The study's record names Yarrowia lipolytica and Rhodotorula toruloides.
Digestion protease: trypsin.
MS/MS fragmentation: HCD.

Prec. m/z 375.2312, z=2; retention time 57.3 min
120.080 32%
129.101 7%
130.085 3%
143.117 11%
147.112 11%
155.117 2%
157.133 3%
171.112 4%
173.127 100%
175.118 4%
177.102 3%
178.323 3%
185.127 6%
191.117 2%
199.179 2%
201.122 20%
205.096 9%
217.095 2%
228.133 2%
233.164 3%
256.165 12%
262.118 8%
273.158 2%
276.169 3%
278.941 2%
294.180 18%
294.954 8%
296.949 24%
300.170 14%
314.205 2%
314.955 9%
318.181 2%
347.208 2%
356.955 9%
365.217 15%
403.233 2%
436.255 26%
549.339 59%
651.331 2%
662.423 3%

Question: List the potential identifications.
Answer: {"SLLAAFK": "99%"}

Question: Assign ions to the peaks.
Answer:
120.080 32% imm(F)
129.101 7% y1-H2O
130.085 3% y1-NH3
143.117 11% unknown
147.112 11% y1
155.117 2% unknown
157.133 3% int LA-CO
171.112 4% unknown
173.127 100% a2
175.118 4% unknown
177.102 3% unknown
178.323 3% unknown
185.127 6% int LA
191.117 2% unknown
199.179 2% unknown
201.122 20% b2
205.096 9% unknown
217.095 2% unknown
228.133 2% unknown
233.164 3% unknown
256.165 12% int LAA
262.118 8% unknown
273.158 2% unknown
276.169 3% y2-H2O
278.941 2% unknown
294.180 18% y2
294.954 8% unknown
296.949 24% unknown
300.170 14% unknown
314.205 2% b3
314.955 9% unknown
318.181 2% unknown
347.208 2% y3-H2O
356.955 9% unknown
365.217 15% y3
403.233 2% int LAAF
436.255 26% y4
549.339 59% y5
651.331 2% unknown
662.423 3% y6